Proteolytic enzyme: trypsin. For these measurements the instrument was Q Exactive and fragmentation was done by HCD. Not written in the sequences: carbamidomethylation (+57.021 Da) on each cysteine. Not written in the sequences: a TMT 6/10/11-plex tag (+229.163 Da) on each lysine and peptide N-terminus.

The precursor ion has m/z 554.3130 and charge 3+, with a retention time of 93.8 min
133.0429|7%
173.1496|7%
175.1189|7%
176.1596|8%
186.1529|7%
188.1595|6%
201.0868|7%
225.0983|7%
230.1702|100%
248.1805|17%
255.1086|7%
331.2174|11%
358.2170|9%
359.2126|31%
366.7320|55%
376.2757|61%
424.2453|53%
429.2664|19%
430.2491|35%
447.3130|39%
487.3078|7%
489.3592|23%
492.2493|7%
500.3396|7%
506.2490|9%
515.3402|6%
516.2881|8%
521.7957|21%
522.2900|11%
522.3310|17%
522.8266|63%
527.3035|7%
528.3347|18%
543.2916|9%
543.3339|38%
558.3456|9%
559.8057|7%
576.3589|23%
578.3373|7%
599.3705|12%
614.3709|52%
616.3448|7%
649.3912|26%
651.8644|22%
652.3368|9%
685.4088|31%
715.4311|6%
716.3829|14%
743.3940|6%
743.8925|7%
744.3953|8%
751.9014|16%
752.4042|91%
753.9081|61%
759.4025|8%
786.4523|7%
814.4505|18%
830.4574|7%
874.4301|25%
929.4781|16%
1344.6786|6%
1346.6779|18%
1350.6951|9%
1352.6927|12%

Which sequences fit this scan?
EALAAEDREAK - 99%

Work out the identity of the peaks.
201.0868 int AE, 230.1702 whole tag, 331.2174 a1, 358.2170 y4-NH3^2+, 359.2126 b1, 366.7320 y4^2+, 376.2757 y1, 424.2453 y5^2+, 430.2491 b2, 447.3130 y2, 515.3402 a3, 543.2916 b8^2+, 543.3339 b3, 558.3456 y3-H2O, 559.8057 y8^2+, 576.3589 y3, 614.3709 b4, 616.3448 y9^2+, 651.8644 y10^2+, 685.4088 b5, 715.4311 y4-NH3, 786.4523 a6, 814.4505 b6, 830.4574 y5-NH3, 929.4781 b7

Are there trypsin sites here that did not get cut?
It contains 1, located after R8.

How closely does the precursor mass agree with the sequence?
Theory gives m/z 554.3139; the error is then -1.5 ppm.

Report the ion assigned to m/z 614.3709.
You are looking at b4 at m/z 614.3709, which corresponds to the first 4 residues (EALA), charge 1+.